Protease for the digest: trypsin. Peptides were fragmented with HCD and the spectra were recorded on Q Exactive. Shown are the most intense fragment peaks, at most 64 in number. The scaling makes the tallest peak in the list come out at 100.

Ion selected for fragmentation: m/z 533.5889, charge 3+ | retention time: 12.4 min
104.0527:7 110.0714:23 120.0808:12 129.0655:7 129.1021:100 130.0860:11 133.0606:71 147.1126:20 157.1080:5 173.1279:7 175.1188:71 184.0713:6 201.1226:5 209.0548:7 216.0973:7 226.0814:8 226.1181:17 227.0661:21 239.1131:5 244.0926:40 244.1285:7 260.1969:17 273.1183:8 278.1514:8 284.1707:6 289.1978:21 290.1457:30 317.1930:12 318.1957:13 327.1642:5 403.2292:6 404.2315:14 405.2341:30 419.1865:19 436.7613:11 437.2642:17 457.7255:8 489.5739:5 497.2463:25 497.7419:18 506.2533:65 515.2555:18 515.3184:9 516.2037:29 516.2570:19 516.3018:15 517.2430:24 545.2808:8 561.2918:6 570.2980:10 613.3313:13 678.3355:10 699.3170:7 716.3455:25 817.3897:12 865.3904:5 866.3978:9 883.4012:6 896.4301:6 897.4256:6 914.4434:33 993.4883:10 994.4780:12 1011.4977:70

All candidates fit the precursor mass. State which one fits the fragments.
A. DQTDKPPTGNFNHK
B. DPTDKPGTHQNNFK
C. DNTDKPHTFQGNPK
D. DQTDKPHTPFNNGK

DQTDKPPTGNFNHK, listed as A. Matched fragment ions of the b and y series: 12 for A, 1 for B, 1 for C and 9 for D.

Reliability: firm
Ions assigned: [(110.0714, "H immonium"), (120.0808, "F immonium"), (129.1021, "y1-H2O"), (130.0860, "y1-NH3"), (147.1126, "y1"), (216.0973, "a2"), (226.0814, "b2-H2O"), (227.0661, "b2-NH3"), (244.0926, "b2"), (244.1285, "internal-DK"), (273.1183, "internal-TGN"), (284.1707, "y2"), (457.7255, "y8++"), (497.2463, "y9-H2O++"), (497.7419, "y9-NH3++"), (506.2533, "y9++"), (545.2808, "y4"), (561.2918, "y10-H2O++"), (570.2980, "y10++"), (678.3355, "y12++"), (699.3170, "y6-NH3"), (716.3455, "y6"), (817.3897, "y7"), (896.4301, "y8-H2O"), (897.4256, "y8-NH3"), (914.4434, "y8"), (993.4883, "y9-H2O"), (994.4780, "y9-NH3"), (1011.4977, "y9")]